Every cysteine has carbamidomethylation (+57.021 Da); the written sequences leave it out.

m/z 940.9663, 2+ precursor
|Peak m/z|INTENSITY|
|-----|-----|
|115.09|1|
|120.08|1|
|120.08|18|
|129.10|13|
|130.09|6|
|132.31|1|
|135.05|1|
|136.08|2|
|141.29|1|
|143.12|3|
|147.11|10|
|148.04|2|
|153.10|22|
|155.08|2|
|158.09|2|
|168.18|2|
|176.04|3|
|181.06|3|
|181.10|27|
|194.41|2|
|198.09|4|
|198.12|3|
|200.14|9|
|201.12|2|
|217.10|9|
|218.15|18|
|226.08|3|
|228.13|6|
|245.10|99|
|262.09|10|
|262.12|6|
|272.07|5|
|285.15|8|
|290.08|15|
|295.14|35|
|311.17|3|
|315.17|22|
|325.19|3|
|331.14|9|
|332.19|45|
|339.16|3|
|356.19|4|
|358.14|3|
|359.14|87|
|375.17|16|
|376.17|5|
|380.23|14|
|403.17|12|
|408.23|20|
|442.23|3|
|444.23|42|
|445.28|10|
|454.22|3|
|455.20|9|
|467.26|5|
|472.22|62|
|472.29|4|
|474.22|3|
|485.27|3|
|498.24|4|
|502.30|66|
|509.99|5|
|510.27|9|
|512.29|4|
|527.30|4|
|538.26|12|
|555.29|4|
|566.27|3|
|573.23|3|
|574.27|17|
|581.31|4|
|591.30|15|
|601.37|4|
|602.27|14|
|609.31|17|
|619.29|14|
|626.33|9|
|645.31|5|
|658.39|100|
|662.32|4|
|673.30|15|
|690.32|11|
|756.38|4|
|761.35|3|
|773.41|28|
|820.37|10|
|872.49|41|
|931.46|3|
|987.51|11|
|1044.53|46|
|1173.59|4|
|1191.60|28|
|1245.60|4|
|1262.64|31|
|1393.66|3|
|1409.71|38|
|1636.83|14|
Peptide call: PM[Oxidation]NLFAFGDVDGVGINAK
Est. probability: 99%
Chemical formula: C84H129N21O26S | Monoisotopic mass: 1879.9138 Da | Error: +2.2 ppm | Explained intensity: 82% | Protein match: NHL repeat-containing protein 2 (NHLRC2, Q8NBF2) | Precursor neutral mass: 1879.918 Da | Order not fixed by the main ion series: P1-M2
Peak assignments:
658.39 y7
245.10 b2
359.14 b3
502.30 y5
472.22 b4
1044.53 y11
332.19 y3
444.23 a4
872.49 y9
1409.71 y14
295.14 b3-CH4SO
1262.64 y13
1191.60 y12
773.41 y8
181.10 b2-CH4SO
315.17 y3-NH3
408.23 b4-CH4SO
218.15 y2
120.08 F immonium
375.17 M[Oxidation]NL internal
591.30 a5
673.30 b6-NH3
1636.83 y16
602.27 b5-NH3
619.29 b5
129.10 y1-H2O
690.32 b6
987.51 y10
147.11 y1
262.09 M[Oxidation]N internal
445.28 y4
820.37 b7-NH3
626.33 b6-CH4SO
455.20 b4-NH3
200.14 y2-H2O
217.10 a2
331.14 a3
285.15 GIN internal
228.13 NL internal
130.09 y1-NH3
356.19 GINA internal
1245.60 y13-NH3
1173.59 y12-H2O
555.29 b5-CH4SO
601.37 y6
454.22 b4-H2O
485.27 y5-NH3
201.12 y2-NH3

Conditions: Sample organism: Homo sapiens. The technique used to fragment the peptides was HCD.